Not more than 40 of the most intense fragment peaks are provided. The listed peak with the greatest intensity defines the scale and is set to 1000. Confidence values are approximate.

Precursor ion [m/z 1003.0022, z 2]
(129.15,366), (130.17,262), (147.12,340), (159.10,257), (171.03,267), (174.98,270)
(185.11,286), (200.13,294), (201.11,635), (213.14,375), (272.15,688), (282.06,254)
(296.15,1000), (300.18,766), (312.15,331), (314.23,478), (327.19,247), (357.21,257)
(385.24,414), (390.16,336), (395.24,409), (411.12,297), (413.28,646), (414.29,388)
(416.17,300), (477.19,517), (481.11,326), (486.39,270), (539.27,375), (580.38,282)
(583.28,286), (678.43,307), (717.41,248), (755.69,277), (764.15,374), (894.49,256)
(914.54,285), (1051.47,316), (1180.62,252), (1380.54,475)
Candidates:
  ISLVLVAEESAESAESAGDK [99%]
Elemental formula: C84H141N21O35
Monoisotopic mass: 2003.9899 Da
Precursor mass error: -0.0 ppm
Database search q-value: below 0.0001
Protein's organism: Mycolicibacterium smegmatis
Observed mass: 2003.990 Da
Residues the ladder does not order: I1-S2, L5-V6, A7-E8, S10-E12, S13-E15, A17-D19
Peaks accounted for:
(129.15,366) [y1-H2O], (130.17,262) [?], (147.12,340) [y1], (159.10,257) [?], (171.03,267) [?], (174.98,270) [?]
(185.11,286) [?], (200.13,294) [?], (201.11,635) [b2], (213.14,375) [?], (272.15,688) [?], (282.06,254) [?]
(296.15,1000) [b3-H2O], (300.18,766) [?], (312.15,331) [?], (314.23,478) [b3], (327.19,247) [?], (357.21,257) [?]
(385.24,414) [a4], (390.16,336) [y4], (395.24,409) [b4-H2O], (411.12,297) [?], (413.28,646) [b4], (414.29,388) [?]
(416.17,300) [?], (477.19,517) [y5], (481.11,326) [?], (486.39,270) [?], (539.27,375) [?], (580.38,282) [?]
(583.28,286) [?], (678.43,307) [b7-H2O], (717.41,248) [?], (755.69,277) [?], (764.15,374) [y8], (894.49,256) [?]
(914.54,285) [?], (1051.47,316) [y11], (1180.62,252) [y12], (1380.54,475) [y14]

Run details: Material from Mycolicibacterium smegmatis was analysed. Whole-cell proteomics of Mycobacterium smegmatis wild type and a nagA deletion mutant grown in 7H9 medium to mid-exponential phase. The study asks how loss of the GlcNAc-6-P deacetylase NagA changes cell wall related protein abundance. Recorded for this sample: material: whole cells; medium: Middlebrook 7H9; time: mid-exponential phase (OD600 0.8); genotype: nagA deletion mutant. The proteins underwent trypsin digestion. Acquisition was done on Orbitrap Fusion. Fragment masses are of low resolution, good to about 0.5 m/z.